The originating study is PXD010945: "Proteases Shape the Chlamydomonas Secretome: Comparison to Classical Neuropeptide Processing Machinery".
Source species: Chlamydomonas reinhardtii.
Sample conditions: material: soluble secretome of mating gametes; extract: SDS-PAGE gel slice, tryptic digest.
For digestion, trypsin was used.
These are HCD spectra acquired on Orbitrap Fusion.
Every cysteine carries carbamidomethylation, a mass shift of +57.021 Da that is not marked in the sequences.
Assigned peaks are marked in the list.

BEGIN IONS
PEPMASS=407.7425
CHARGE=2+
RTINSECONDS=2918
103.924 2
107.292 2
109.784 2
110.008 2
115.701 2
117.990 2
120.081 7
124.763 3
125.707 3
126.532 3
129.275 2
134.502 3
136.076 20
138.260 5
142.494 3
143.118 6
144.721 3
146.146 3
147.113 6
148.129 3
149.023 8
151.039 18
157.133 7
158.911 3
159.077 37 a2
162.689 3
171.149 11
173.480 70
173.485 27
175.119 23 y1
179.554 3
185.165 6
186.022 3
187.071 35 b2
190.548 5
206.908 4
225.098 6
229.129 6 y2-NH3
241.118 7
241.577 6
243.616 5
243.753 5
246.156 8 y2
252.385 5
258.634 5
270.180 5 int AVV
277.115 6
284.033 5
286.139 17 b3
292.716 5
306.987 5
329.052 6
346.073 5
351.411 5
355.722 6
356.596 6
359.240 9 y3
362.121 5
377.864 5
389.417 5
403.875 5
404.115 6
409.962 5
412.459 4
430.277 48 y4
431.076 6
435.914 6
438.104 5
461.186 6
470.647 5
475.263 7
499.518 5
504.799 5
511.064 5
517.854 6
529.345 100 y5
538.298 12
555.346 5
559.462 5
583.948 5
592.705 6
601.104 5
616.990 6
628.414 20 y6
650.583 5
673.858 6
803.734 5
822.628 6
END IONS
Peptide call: DAVVALAR
Est. probability: 99%
Modifications: none; Error: -0.5 ppm; Share of listed intensity explained: 38%; Cleavages seen: 6 of 7; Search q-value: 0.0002; Organism: Chlamydomonas reinhardtii; Residues the ladder does not order: D1-A2